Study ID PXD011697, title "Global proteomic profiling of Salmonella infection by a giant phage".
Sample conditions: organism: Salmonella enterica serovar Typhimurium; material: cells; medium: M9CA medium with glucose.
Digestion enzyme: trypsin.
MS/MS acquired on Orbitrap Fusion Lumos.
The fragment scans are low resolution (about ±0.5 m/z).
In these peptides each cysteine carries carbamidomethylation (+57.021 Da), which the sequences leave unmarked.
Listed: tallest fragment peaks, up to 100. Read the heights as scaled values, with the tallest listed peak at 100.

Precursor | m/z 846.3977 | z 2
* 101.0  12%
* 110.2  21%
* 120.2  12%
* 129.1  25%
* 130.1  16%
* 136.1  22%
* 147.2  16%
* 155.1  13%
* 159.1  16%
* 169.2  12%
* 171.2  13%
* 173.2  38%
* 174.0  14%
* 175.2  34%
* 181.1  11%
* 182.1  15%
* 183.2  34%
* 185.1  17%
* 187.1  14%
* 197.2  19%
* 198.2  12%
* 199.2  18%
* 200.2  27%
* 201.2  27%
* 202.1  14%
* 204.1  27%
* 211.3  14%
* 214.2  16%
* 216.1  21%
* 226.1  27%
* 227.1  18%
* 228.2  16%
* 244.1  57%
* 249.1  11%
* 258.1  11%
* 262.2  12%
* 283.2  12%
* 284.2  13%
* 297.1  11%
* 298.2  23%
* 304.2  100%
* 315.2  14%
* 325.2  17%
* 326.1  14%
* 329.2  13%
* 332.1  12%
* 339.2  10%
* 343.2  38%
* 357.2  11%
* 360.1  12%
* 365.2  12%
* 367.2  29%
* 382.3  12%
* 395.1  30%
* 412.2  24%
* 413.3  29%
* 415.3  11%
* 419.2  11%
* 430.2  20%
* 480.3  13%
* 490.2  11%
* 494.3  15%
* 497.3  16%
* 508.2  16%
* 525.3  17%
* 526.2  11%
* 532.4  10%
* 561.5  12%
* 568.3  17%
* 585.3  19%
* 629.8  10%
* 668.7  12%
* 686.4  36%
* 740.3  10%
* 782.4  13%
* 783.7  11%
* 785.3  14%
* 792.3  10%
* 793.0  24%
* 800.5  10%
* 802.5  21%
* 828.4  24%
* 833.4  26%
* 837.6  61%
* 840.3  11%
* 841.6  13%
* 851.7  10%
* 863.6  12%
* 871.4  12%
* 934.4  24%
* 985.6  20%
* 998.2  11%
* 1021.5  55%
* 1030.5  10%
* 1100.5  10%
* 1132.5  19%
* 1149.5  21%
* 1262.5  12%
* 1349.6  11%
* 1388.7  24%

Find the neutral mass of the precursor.
From (m/z − 1.00728) × 2 we get 1690.781 Da.

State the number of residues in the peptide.
Number of residues: 14.

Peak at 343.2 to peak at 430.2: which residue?
Between the peaks lies a gap of 87.0, matching serine (S), for which the residue mass is 87.0.

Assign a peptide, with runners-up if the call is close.
QDVSLQSTFTW(diox)YGK
Confidence: 90%
Not ruled out: none in contention

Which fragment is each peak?
101.0 a1+, 120.2 Imm-F, 129.1 y1-H2O+, 136.1 Imm-Y, 147.2 y1+, 187.1 y2-NH3+, 204.1 y2+, 216.1 a2+, 226.1 b2-H2O+, 244.1 b2+, 315.2 a3+, 325.2 b3-H2O+, 343.2 b3+, 367.2 y3+, 412.2 b4-H2O+, 413.3 b4-NH3+, 430.2 b4+, 525.3 b5-H2O+, 585.3 y4+, 686.4 y5+, 740.3 b7-H2O+, 782.4 y13++, 833.4 y6+, 837.6 precursor-H2O++, 934.4 y7+, 1021.5 y8+, 1132.5 y9-NH3+, 1149.5 y9+, 1262.5 y10+, 1349.6 y11+